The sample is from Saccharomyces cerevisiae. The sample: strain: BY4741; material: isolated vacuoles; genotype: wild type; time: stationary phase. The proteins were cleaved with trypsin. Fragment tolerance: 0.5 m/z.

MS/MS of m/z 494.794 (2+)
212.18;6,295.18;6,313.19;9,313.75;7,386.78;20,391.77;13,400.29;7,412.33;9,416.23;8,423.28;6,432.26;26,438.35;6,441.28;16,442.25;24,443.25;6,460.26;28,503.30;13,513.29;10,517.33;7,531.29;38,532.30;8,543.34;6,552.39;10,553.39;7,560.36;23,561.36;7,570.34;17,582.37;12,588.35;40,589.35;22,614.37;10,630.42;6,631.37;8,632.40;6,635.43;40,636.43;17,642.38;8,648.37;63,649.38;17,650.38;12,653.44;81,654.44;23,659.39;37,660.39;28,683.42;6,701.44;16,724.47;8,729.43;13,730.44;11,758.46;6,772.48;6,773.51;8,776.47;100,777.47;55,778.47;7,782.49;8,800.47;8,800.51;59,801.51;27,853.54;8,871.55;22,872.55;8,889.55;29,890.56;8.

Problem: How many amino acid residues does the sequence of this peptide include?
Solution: 10 amino acid residues.

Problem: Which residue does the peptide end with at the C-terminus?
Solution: V = valine.

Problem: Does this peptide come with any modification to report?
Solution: No modifications to list.

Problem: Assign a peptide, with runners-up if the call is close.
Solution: VLKPGGTFAV
Confidence: 99%
Next best: none in contention

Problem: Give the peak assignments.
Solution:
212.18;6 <unknown>,295.18;6 <unknown>,313.19;9 <unknown>,313.75;7 <unknown>,386.78;20 <unknown>,391.77;13 <unknown>,400.29;7 <unknown>,412.33;9 <unknown>,416.23;8 <unknown>,423.28;6 <unknown>,432.26;26 <unknown>,438.35;6 <b4+>,441.28;16 <unknown>,442.25;24 <unknown>,443.25;6 <unknown>,460.26;28 <unknown>,503.30;13 <unknown>,513.29;10 <unknown>,517.33;7 <unknown>,531.29;38 <unknown>,532.30;8 <unknown>,543.34;6 <unknown>,552.39;10 <b6+>,553.39;7 <unknown>,560.36;23 <unknown>,561.36;7 <unknown>,570.34;17 <unknown>,582.37;12 <unknown>,588.35;40 <unknown>,589.35;22 <unknown>,614.37;10 <unknown>,630.42;6 <y7-H2O+>,631.37;8 <unknown>,632.40;6 <unknown>,635.43;40 <b7-H2O+>,636.43;17 <unknown>,642.38;8 <unknown>,648.37;63 <y7+>,649.38;17 <y7+ isotope>,650.38;12 <unknown>,653.44;81 <b7+>,654.44;23 <b7+ isotope>,659.39;37 <unknown>,660.39;28 <unknown>,683.42;6 <unknown>,701.44;16 <unknown>,724.47;8 <unknown>,729.43;13 <unknown>,730.44;11 <unknown>,758.46;6 <y8-H2O+>,772.48;6 <a8+>,773.51;8 <unknown>,776.47;100 <y8+>,777.47;55 <y8+ isotope>,778.47;7 <unknown>,782.49;8 <b8-H2O+>,800.47;8 <unknown>,800.51;59 <b8+>,801.51;27 <b8+ isotope>,853.54;8 <b9-H2O+>,871.55;22 <b9+>,872.55;8 <unknown>,889.55;29 <y9+>,890.56;8 <y9+ isotope>.